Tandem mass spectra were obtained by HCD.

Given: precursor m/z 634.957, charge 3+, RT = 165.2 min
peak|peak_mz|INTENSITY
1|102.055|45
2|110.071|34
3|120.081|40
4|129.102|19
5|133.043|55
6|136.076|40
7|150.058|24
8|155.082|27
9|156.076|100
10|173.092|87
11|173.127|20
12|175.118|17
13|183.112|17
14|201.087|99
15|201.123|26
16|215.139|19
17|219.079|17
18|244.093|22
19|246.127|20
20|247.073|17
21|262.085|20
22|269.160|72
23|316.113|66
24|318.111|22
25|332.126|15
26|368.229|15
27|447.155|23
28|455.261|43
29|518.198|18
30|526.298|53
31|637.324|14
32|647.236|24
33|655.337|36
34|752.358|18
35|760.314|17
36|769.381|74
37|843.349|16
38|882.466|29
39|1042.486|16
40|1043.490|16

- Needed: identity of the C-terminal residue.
  Histidine, i.e. H.

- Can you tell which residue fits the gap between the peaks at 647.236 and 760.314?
  The gap amounts to 113.078; the matching residue is leucine or isoleucine (L/I) at residue mass 113.084.

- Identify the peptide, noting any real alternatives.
  AEDMAELTC(cam)LNEASVLH
Confidence: near certain

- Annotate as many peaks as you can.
  imm(E) (102.055), imm(H) (110.071), imm(C(cam)) (133.043), y1 (156.076), a2 (173.092), b2 (201.087), int(LT) (215.139), int(DM-CO) (219.079), int(NE) (244.093), int(DM) (247.073), int(TC(cam)) (262.085), y2 (269.160), b3 (316.113), int(DMA) (318.111), int(MAE) (332.126), y3 (368.229), b4 (447.155), y4 (455.261), b5 (518.198), y5 (526.298), y6-H2O (637.324), b6 (647.236), y6 (655.337), y7-NH3 (752.358), b7 (760.314), y7 (769.381), b8-H2O (843.349), y8 (882.466), y9 (1042.486), y9 M+1 (1043.490)